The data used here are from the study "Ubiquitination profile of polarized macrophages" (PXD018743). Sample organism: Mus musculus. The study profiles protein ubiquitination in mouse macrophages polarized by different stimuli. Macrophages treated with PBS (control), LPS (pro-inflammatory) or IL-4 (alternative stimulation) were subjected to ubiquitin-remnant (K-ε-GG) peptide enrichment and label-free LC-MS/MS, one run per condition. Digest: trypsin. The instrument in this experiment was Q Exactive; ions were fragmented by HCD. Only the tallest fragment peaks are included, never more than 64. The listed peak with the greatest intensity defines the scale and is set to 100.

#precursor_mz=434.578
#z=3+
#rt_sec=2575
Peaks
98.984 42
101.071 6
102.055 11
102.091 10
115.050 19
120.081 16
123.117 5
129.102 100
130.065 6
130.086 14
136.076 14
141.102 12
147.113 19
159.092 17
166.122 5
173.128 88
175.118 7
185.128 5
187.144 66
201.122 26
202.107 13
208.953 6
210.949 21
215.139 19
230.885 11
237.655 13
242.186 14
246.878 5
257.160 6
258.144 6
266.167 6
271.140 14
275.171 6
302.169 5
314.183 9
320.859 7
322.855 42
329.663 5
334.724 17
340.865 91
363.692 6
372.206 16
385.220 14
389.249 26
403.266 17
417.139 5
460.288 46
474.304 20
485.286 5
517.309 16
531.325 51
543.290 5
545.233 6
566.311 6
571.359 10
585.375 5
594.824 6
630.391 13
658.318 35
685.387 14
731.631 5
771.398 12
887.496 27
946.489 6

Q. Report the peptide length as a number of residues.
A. Number of residues: 10.

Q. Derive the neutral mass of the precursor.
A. A neutral mass of 1300.712 Da follows from (m/z − 1.00728) × 3.

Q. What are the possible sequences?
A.
#1 IKWDDLAAK(+114.04)K, 99%

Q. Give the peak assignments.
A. 129.10 -> y1-H2O; 130.09 -> y1-NH3; 147.11 -> y1; 159.09 -> imm(W); 242.19 -> b2; 266.17 -> y4^2; 329.66 -> b5^2; 385.22 -> internal-AAK(+114.04); 389.25 -> y2; 417.14 -> internal-WDD; 460.29 -> y3; 531.33 -> y4; 543.29 -> b4; 545.23 -> internal-KWDD; 594.82 -> y9^2; 658.32 -> b5; 771.40 -> b6

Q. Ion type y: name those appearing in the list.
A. y1, y2, y3, y4 and y9.

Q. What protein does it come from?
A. Ribosomal protein S6 kinase alpha-5 (Rps6ka5, Q8C050), residues 320 to 329.